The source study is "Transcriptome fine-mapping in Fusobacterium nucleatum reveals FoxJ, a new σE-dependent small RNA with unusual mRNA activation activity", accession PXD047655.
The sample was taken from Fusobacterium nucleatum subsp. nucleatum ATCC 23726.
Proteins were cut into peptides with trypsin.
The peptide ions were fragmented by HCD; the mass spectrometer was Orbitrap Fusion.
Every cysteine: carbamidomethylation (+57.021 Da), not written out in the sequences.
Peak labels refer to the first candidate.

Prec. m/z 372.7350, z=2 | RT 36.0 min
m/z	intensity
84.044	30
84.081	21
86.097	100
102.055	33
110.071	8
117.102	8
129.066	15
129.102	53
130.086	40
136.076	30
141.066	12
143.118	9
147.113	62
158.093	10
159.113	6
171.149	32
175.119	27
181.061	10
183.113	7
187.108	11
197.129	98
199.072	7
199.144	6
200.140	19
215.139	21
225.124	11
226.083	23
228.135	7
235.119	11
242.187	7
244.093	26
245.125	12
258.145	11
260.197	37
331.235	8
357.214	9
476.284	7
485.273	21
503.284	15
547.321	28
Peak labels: 147.113 [y1], 260.197 [y2], 331.235 [y3], 485.273 [b5], 129.102 [y1-H2O], 130.086 [y1-NH3], 242.187 [y2-H2O], 84.081 [imm(K-NH3)], 86.097 [imm(L/I)]
Candidate: KGIDAIK
Certainty: weak, 45%
Alternative assignments: VQSVALK (very weak, 15%); another sequence or form (weak, 40%)
The fragments do not clearly separate these candidates.